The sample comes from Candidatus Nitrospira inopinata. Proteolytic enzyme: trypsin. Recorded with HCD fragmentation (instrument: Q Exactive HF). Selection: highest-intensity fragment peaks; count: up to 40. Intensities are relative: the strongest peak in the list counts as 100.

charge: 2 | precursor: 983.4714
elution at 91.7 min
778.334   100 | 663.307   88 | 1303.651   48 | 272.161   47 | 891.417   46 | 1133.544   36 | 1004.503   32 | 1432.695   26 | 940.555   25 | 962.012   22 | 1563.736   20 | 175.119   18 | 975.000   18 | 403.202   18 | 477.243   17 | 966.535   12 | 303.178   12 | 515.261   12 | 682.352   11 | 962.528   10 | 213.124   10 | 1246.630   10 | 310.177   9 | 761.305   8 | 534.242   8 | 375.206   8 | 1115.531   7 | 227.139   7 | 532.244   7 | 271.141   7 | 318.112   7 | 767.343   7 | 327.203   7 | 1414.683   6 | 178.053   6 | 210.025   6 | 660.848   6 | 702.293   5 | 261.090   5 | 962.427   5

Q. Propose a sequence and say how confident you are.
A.
- TGLMMEGLELIN[Deamidated]GESQSR: 99%

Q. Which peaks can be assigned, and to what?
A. {"y1": 175.119, "internal ME": 261.090, "b3": 272.161, "internal MEG": 318.112, "a4": 375.206, "b4": 403.202, "y4": 477.243, "b5": 534.242, "y6": 663.307, "b7-H2O": 702.293, "y7-NH3": 761.305, "y7": 778.334, "y8": 891.417, "b9": 962.427, "y9": 1004.503, "y10-H2O": 1115.531, "y10": 1133.544, "y11": 1246.630, "y13-H2O": 1414.683, "y13": 1432.695, "y14": 1563.736}

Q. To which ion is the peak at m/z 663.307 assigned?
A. mz=663.307; ion=y6; description=the last 6 residues (GESQSR), charge 1+

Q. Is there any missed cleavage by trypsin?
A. It has none.

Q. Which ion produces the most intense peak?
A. m/z: 778.334 | Ion: y7 | Description: the last 7 residues (NGESQSR), charge 1+